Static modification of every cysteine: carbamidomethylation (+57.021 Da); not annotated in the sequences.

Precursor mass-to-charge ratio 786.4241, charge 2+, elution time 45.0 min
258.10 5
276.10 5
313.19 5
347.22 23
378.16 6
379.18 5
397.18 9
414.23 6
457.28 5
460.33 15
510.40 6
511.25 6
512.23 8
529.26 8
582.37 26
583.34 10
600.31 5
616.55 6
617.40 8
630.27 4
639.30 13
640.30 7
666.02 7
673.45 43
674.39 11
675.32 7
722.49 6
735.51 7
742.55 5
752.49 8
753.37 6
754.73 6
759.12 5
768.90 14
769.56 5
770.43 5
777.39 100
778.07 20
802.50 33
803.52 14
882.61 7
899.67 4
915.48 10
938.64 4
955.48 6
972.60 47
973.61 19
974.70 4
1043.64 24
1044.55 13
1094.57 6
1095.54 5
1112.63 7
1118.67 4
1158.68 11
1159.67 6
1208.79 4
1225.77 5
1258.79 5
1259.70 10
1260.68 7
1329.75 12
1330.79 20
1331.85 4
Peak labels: precursor-H2O^2 = 777.39, y10 = 972.60, y7 = 673.45, y8 = 802.50, b6-H2O = 582.37, y11 = 1043.64, y3 = 347.22, y14 = 1330.79, y10 isotope = 973.61, y4 = 460.33, y8 isotope = 803.52, b7-H2O = 639.30, y11 isotope = 1044.55, y12 = 1158.68, y7 isotope = 674.39, y13 = 1259.70, y9 = 915.48, b4-NH3 = 397.18, b5 = 529.26, b5-NH3 = 512.23, b8-H2O = 752.49, y13 isotope = 1260.68, b9-NH3 = 882.61, b12 = 1112.63, y14^2 = 666.02, y6 = 616.55, b12-H2O = 1094.57, y10-NH3 = 955.48, b4 = 414.23, y12 isotope = 1159.67, y15^2 = 722.49, b13 = 1225.77, b3 = 313.19, y2 = 276.10, y2-H2O = 258.10, b6 = 600.31, a8 = 742.55, b8 = 770.43, y14 isotope = 1331.85, b10-H2O = 938.64, b13-NH3 = 1208.79
Best hit: QIATN(+0.98)AGLEGGVIAEK [good]
PTMs: deamidation on N5 | Formula: C67H114N18O25 | Precursor mass error: +8.5 ppm | Share of listed intensity explained: 78% | Backbone bonds with an ion: 13 of 15 | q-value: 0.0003 | Taxon: Cutibacterium granulosum | Neutral mass: 1570.834 Da

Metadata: The sample analysed here came from Cutibacterium granulosum DSM 20700. Enzymatic digestion was performed using trypsin. Fragmentation by CID; spectra measured on Orbitrap Fusion Lumos. Fragments were measured at unit resolution, so match them within 0.5 m/z.